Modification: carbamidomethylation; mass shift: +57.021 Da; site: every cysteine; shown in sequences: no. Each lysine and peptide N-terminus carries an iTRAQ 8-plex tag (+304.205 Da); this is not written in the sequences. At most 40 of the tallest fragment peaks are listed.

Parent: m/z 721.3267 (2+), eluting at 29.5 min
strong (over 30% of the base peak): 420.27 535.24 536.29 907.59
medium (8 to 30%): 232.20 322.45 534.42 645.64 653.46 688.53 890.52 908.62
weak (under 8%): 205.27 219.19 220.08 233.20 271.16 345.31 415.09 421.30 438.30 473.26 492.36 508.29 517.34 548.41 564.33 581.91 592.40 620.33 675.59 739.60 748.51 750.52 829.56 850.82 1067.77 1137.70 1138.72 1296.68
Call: no confident match
Measured neutral mass: 1440.639 Da

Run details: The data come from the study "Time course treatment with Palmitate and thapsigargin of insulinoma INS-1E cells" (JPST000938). Sample origin: Rattus rattus. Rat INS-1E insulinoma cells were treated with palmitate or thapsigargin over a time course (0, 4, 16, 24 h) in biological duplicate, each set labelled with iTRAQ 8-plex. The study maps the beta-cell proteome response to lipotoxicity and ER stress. Experimental condition: material: INS-1E insulinoma cells; strain: INS-1E. Cleaved with trypsin. These are CID spectra acquired on LTQ Orbitrap Velos. The fragment scans are low resolution (about ±0.5 m/z).